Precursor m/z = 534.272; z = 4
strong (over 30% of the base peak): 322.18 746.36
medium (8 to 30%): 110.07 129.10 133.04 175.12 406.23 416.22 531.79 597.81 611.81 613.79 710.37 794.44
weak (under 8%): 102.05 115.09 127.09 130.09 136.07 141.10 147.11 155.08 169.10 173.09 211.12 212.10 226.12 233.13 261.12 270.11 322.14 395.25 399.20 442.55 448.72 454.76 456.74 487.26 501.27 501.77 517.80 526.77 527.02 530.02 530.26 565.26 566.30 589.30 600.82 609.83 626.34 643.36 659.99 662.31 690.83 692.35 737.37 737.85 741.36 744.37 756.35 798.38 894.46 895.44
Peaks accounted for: y1 175.12, y4 416.22, y6 643.36, y6(2+) 322.18, y9(2+) 456.74, y11(2+) 565.26, y12(2+) 613.79, y13(2+) 662.31, y14(2+) 690.83, y20(3+) 659.99, b8(2+) 406.23, b9(2+) 454.76, b11(2+) 531.79, b12(2+) 611.81, b15(2+) 746.36, y4-NH3 399.20, y6-NH3 626.34, y7-NH3 741.36, y8-NH3 798.38, y9-H2O 894.46, y9-NH3 895.44, b3-NH3 395.25, b15-NH3(2+) 737.85, parent-NH3(4+) 530.02, int GP-CO 127.09, int PA-CO 141.10, int GP 155.08, int PA 169.10, int PGD 270.11, imm(C(cam)) 133.04, parent-NH3(4+) isotope 530.26
Potential peptides: {"RVRPASSGPPGC[Carbamidomethyl]PGDARPSGR": "99%"}
Molecular formula: C86H144N34O28S | Theoretical neutral mass: 2133.0610 Da | Explained intensity: 65% | Bonds covered: 10 of 20 | Neutral mass: 2133.059 Da | Residues the ladder does not order: V2-S7, P13-D15, A16-R17, P18-G20

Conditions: Conditions of this sample: run type: standard. Which fragmentation method? HCD. No biological sample was used; the peptides were synthesised.